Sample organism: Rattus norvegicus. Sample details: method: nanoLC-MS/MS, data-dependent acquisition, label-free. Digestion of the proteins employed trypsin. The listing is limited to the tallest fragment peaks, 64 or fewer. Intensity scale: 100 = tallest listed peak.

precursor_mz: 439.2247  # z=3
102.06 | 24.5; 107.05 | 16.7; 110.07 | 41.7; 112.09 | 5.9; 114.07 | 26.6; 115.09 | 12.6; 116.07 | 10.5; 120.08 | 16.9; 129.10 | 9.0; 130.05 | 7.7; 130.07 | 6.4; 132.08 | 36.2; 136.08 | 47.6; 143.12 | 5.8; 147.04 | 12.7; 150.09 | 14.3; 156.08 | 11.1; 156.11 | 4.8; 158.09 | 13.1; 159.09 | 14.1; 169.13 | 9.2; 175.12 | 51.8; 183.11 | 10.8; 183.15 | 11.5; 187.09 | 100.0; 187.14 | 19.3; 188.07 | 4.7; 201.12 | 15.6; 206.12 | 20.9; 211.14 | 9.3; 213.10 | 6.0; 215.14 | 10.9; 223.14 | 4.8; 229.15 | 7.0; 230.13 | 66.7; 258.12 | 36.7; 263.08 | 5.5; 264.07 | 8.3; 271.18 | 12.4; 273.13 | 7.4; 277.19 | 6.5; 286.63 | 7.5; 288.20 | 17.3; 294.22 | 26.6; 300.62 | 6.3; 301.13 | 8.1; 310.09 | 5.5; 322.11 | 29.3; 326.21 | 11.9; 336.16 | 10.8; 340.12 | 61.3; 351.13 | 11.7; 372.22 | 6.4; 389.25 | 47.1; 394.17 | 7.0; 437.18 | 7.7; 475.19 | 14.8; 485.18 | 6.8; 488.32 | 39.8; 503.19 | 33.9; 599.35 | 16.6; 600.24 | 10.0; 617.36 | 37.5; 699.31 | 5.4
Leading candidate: SDHYPVEVTLR
Reliability: very high, 99%
PTMs: none | Calculated mass: 1314.6568 Da | Error: -3.4 ppm | Cleavages seen: 8 of 10 | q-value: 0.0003
Peak annotations:
| m/z | ion |
|---|---|
| 340.12 | b3 |
| 175.12 | y1 |
| 136.08 | imm. Y |
| 389.25 | y3 |
| 110.07 | imm. H |
| 488.32 | y4 |
| 617.36 | y5 |
| 503.19 | b4 |
| 322.11 | b3-H2O |
| 102.06 | imm. E |
| 187.14 | internal TL-CO |
| 288.20 | y2 |
| 599.35 | y5-H2O |
| 201.12 | internal VT |
| 475.19 | a4 |
| 158.09 | y1-NH3 |
| 271.18 | y2-NH3 |
| 215.14 | internal TL |
| 183.11 | internal VT-H2O |
| 600.24 | b5 |
| 301.13 | internal HY |
| 273.13 | internal HY-CO |
| 485.18 | b4-H2O |
| 372.22 | y3-NH3 |
| 300.62 | b5 2+ |
| 112.09 | imm. R-NH3 |
| 699.31 | b6 |